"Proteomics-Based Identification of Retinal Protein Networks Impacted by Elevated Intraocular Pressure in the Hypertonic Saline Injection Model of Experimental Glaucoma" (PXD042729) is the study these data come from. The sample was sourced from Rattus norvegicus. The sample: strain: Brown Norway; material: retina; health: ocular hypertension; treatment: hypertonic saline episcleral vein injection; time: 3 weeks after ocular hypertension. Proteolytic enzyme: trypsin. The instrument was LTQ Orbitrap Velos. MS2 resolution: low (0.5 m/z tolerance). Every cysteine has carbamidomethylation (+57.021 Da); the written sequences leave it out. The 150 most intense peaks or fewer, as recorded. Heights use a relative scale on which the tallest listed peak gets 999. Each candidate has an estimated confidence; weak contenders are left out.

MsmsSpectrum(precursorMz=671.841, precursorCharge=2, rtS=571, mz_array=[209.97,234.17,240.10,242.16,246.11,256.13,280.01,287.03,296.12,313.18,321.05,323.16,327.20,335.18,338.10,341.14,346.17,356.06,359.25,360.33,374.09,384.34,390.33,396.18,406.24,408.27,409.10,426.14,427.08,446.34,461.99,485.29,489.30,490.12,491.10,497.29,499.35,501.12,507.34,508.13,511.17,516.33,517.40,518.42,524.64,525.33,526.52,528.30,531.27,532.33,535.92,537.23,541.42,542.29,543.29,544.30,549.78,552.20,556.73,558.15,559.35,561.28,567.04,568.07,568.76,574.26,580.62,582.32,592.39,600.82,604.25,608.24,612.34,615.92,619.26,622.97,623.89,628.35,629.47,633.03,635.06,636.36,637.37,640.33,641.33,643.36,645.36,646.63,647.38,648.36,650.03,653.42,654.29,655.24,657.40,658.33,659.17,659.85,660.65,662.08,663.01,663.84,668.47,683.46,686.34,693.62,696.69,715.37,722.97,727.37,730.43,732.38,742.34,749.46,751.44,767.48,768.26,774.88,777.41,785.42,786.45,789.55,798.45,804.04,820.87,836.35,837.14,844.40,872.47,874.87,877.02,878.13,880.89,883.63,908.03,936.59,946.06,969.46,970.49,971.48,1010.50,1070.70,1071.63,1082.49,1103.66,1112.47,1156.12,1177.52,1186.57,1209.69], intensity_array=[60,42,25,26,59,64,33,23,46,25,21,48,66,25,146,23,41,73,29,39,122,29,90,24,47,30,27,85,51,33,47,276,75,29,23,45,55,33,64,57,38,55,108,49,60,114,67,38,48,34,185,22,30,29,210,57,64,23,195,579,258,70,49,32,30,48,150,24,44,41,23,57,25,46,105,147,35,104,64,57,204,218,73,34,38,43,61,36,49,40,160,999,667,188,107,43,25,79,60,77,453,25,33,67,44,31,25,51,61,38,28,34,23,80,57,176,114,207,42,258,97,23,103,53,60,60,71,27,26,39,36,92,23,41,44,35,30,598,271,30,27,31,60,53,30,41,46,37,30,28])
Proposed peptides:
  GGASTPSQVPAGGTR 99%
PTMs: none
Formula: C54H91N19O21
Theoretical neutral mass: 1341.6637 Da
Bond coverage: 7 of 14
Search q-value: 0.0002
Order taken from the database: G1-S4, V9-A11, G13-R15
Ion assignments: {"346.17": "a5", "356.06": "b5-H2O", "374.09": "b5", "390.33": "y4", "485.29": "y10^2", "535.92": "y11^2", "558.15": "b7 or y6", "640.33": "y7-NH3", "657.40": "y7", "658.33": "y7 13C", "663.01": "p-H2O^2", "686.34": "b8", "785.42": "y8", "786.45": "y8 13C", "872.47": "y9", "969.46": "y10", "970.49": "y10 13C", "1010.50": "b12"}